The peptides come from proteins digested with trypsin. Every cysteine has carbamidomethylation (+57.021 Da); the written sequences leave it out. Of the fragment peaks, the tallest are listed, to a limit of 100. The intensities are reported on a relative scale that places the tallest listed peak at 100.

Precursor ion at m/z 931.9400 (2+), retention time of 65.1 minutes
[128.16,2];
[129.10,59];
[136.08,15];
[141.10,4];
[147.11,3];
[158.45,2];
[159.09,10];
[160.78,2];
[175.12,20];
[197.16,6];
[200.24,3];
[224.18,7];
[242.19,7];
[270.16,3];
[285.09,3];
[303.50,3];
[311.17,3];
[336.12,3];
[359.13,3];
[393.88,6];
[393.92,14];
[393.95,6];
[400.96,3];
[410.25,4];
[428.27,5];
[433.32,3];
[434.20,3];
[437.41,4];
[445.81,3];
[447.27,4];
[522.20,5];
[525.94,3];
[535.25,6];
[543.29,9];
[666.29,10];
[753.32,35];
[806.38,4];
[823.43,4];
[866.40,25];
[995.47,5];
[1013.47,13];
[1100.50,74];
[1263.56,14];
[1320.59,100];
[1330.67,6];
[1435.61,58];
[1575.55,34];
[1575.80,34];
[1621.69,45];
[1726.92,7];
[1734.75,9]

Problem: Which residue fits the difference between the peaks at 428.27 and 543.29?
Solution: It works out to 115.02, which fits aspartate (D) (residue mass 115.03).

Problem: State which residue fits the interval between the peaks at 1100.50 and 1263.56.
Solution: The gap equals 163.06 and corresponds to tyrosine (Y), which has a residue mass of 163.06.

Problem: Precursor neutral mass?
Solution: 1861.865 Da, where the mass equals 2 times (m/z − 1.00728).

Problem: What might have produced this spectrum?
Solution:
  KLWDGYSFLSMTGSDR (99%)

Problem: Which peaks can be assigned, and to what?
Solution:
136.08	Y immonium
159.09	W immonium
175.12	y1
224.18	b2-H2O
242.19	b2
336.12	internal-DGY
359.13	internal-WDG
410.25	b3-H2O
428.27	b3
434.20	y4
522.20	internal-WDGY
535.25	y5
543.29	b4
666.29	y6
753.32	y7
866.40	y8
995.47	y9-H2O
1013.47	y9
1100.50	y10
1263.56	y11
1320.59	y12
1435.61	y13
1621.69	y14

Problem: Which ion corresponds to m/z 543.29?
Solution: It is b4 at m/z 543.29: the first 4 residues (KLWD), charge 1+.

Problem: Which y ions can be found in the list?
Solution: y1, y4, y5, y6, y7, y8, y9, y10, y11, y12, y13 and y14.

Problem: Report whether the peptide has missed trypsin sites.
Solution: 1: after K1.